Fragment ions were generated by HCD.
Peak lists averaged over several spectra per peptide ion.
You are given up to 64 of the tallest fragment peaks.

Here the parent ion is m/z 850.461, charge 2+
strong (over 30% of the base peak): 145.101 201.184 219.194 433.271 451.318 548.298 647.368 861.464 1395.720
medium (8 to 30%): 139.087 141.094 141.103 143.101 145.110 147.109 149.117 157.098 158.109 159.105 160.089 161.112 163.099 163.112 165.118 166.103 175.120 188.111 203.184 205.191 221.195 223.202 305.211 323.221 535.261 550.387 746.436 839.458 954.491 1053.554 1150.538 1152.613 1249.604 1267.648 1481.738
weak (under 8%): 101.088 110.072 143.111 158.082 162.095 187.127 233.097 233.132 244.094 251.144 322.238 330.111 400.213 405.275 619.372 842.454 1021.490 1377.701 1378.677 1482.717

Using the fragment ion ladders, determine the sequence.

From precursor m/z 850.461 and charge 2+, the neutral mass comes to 1698.907 Da.

y ladder from the C-terminus, baseline water + proton = 19.018:
y1 451.318: +432.300 = K(+304.21)
y2 550.387: +99.069 = V
y4 839.458: +289.071 = a gap (could be C + W, in either order)
y5 954.491: +115.033 = D
y6 1053.554: +99.063 = V
y7 1152.613: +99.059 = V
y8 1267.648: +115.035 = D
From the last y ion to the intact peptide (MH+): 432.27 = Q with the terminal +304.21

b ions in order from the N-terminus, measured from a proton (1.007):
b1 433.271: +432.264 = Q with the terminal +304.21
b2 548.298: +115.027 = D
b3 647.368: +99.070 = V
b4 746.436: +99.068 = V
b5 861.464: +115.028 = D
b? 1021.490: +160.026 = a gap (could be C + G, in either order)
b? 1150.538: +129.048 = E
b? 1249.604: +99.066 = V
Subtract the last b ion from the whole peptide (MH+, less water): 432.30 = K(+304.21)

Reading, N- to C-terminus: [+304.2054]-QDVVD(160.026 Da)EVK[+304.2054] (unresolved stretches are given as masses).

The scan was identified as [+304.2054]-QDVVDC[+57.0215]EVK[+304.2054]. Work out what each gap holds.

- C[+57.0215]: calculated 160.031, observed 160.026
Calculated mass 1698.907 Da; observed 1698.907 Da.

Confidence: 0.99
Identified fragments: 548.298 b2, 451.318 y1, 433.271 b1, 647.368 b3, 861.464 b5, 305.211 intact tag, 746.436 b4, 1150.538 b7, 839.458 y4, 550.387 y2, 1267.648 y8, 1249.604 b8, 954.491 y5, 1152.613 y7, 1053.554 y6, 405.275 a1, 619.372 a3, 1021.490 b6